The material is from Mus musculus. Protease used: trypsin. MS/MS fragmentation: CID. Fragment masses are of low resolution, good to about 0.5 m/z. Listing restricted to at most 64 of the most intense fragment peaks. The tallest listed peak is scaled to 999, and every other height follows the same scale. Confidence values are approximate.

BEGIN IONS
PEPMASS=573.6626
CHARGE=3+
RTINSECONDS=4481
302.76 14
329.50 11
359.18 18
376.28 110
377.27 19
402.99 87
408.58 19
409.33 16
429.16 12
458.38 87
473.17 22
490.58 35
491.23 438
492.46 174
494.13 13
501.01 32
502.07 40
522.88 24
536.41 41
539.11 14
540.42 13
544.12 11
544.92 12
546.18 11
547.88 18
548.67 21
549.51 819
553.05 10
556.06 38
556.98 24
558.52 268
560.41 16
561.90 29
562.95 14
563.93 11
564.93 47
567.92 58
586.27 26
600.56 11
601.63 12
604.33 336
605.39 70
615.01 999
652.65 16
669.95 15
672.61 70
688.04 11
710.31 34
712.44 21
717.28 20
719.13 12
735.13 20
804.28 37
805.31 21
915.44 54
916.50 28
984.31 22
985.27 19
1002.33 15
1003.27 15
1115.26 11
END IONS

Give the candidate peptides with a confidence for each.
(+229.16)-NYPDPVSIIDK(+229.16)
ID confidence: 99%

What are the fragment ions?
- y1, 376.28
- y1+i, 377.27
- y5^2, 402.99
- b6^2, 458.38
- y2-H2O, 473.17
- y2, 491.23
- y7^2, 501.01
- b8-H2O^2 or y8-H2O^2, 549.51
- y8^2 or b8^2, 558.52
- y3 or b3, 604.33
- b9^2, 615.01
- y4, 717.28
- b6, 915.44
- b6+i, 916.50

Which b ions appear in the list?
b6 and b9.

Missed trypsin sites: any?
No.

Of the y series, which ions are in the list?
y1, y2, y4, y5 and y7.